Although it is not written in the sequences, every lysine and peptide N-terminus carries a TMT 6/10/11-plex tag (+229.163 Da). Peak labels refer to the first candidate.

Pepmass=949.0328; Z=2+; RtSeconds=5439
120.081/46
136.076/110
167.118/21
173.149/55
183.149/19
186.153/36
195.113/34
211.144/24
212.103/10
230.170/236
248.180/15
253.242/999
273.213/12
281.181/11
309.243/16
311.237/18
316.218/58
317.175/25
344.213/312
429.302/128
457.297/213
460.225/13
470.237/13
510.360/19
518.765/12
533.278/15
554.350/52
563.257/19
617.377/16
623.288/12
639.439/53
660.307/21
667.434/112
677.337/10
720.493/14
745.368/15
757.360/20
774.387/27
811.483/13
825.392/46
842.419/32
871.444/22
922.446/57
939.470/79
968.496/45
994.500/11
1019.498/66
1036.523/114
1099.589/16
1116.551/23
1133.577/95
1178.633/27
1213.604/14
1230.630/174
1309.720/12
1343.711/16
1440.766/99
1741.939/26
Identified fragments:
| m/z | ion |
|---|---|
| 745.368 | y7+ |
| 842.419 | y8+ +P |
| 939.470 | y9+ +P |
| 470.237 | y9++ |
| 1036.523 | y10+ +P |
| 518.765 | y10++ |
| 1133.577 | y11+ +P |
| 1230.630 | y12+ +P |
| 1343.711 | y13+ +L |
| 1440.766 | y14+ +P |
| 344.213 | b1+ +N |
| 457.297 | b2+ +L |
| 554.350 | b3+ +P |
| 667.434 | b4+ +L |
| 825.392 | y8-NH3+ |
| 922.446 | y9-NH3+ |
| 1019.498 | y10-NH3+ |
| 1116.551 | y11-NH3+ |
| 1213.604 | y12-NH3+ |
| 316.218 | a1+ |
| 429.302 | a2+ |
| 639.439 | a4+ |
| 167.118 | int PP-CO |
| 183.149 | int LP-CO |
| 195.113 | int PP |
| 211.144 | int LP |
| 230.170 | tag ion |
Assignment: NLPLPPPPPPRGGDLM
Match confidence: high
Modifications: only the fixed ones; Formula: C84[13C]4H142N21[15N]O22S; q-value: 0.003; Neutral mass: 1896.051 Da

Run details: Sample: Homo sapiens. Conditions of this sample: material: colon tissue (tumor and matched normal adjacent tissue); clinical group: colorectal cancer patient; extract: MHC class I immunoprecipitation (W6/32); tmt channels: normal adjacent tissue (126) and tumor (127N). The enzyme used for digestion was trypsin. Tandem mass spectra were obtained on Orbitrap Exploris 480.